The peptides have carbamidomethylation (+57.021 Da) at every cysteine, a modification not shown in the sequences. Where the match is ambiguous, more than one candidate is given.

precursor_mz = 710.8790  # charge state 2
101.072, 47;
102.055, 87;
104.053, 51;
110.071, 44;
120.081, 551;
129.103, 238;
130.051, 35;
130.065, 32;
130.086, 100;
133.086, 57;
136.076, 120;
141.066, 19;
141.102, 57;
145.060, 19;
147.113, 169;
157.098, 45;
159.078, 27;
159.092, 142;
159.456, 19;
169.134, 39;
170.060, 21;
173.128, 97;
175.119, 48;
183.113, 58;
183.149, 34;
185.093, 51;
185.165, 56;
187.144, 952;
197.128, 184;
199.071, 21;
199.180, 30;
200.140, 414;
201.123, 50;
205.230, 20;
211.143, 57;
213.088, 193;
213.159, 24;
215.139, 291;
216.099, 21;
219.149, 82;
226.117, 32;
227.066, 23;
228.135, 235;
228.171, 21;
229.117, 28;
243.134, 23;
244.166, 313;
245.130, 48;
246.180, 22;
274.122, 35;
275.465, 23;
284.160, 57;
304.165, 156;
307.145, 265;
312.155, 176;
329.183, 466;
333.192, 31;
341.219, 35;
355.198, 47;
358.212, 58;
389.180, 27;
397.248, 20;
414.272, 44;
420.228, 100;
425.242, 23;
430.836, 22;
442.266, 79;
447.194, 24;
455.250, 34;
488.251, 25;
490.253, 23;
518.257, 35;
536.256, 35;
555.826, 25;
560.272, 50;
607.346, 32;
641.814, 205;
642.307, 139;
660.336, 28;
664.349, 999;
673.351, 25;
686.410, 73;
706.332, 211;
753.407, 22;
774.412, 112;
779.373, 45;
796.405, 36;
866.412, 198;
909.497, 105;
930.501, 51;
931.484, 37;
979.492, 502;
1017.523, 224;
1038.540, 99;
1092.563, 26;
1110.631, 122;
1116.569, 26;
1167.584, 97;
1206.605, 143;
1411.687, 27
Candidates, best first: {"TINILSDPFLCK": "99%"}
Mods: only the fixed ones
Error: +0.2 ppm
Share of listed intensity explained: 62%
Bonds covered: 9 of 11
Protein match: Mitogen-activated protein kinase, putative (Tb08.10J17.560, Q580Z7)
Location: 62-73
Taxon: Trypanosoma brucei
Neutral mass: 1419.743 Da
Residues the ladder does not order: T1-I2, P8-F9
Assigned peaks: y5 (664.35); a2 (187.14); immonium F (120.08); y8 (979.49); b3 (329.18); internal-IN-CO (200.14); b2 (215.14); y2 (307.15); y1-H2O (129.10); internal-IN (228.14); y7 (866.41); internal-DP (213.09); b2-H2O (197.13); b3-NH3 (312.16); y1 (147.11); y1-NH3 (130.09); y3 (420.23); internal-LS-CO (173.13); b4 (442.27); internal-LS-H2O (183.11); internal-PFL (358.21); internal-DP-CO (185.09); internal-LS (201.12); internal-PF (245.13); y6 (779.37); a4 (414.27); internal-LC (274.12); internal-INI (341.22); b4-NH3 (425.24); y8++ (490.25)

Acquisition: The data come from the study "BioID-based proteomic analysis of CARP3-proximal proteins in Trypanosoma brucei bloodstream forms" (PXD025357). Sample species: Trypanosoma brucei. Experimental condition: material: cells; time: bloodstream form. Proteins were subjected to digestion with trypsin. The measurements were made on Q Exactive. Fragments with a clear isotope pattern were recalculated as singly charged ions.